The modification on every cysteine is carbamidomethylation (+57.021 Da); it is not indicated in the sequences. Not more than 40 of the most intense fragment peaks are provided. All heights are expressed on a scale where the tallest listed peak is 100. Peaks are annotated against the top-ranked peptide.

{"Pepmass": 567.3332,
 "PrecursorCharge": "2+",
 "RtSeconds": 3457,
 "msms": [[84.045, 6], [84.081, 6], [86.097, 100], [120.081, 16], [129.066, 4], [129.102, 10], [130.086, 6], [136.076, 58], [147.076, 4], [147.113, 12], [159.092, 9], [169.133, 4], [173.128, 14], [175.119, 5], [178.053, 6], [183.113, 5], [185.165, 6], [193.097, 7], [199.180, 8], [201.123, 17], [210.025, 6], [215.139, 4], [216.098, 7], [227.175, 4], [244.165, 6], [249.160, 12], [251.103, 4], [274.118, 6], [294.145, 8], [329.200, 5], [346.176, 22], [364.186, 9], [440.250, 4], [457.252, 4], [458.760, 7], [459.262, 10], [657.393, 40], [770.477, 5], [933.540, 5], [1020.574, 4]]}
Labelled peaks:
  147.11 y1 +K
  657.39 y7
  329.20 y7^2+
  770.48 y8 +I
  933.54 y9 +Y
  1020.57 y10 +S
  201.12 b2 +IS
  364.19 b3 +Y
  129.10 y1-H2O
  130.09 y1-NH3
  458.76 y9-NH3^2+
  183.11 b2-H2O
  346.18 b3-H2O
  459.26 b4-H2O
  173.13 a2
  251.10 internal SY
  440.25 internal PSLAA
  84.08 K-NH3 immonium
  86.10 L/I immonium
  136.08 Y immonium
Leading candidate: ISYIPSLAAAK - 0.99
Elemental formula: C53H88N12O15
Calculated monoisotopic mass: 1132.6492 Da
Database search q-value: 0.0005
Species: Porites lobata
Precursor neutral mass: 1132.652 Da

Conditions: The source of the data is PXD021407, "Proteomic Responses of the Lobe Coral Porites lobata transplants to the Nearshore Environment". Organism of origin: Porites lobata. Coral host S9 fraction in 6 M urea, centrifuged to remove zooxanthellae; reduced, alkylated, trypsin-digested; nanoLC C18 (5-35% acetonitrile, 90 min) on Q Exactive, top-20 DDA, triplicate injections, QC every 5th injection. Recorded for this sample: material: coral fragment; extract: host S9 post-mitochondrial protein fraction, tryptic digest. Enzymatic digestion was performed using trypsin. Spectra from Q Exactive, fragmentation method HCD.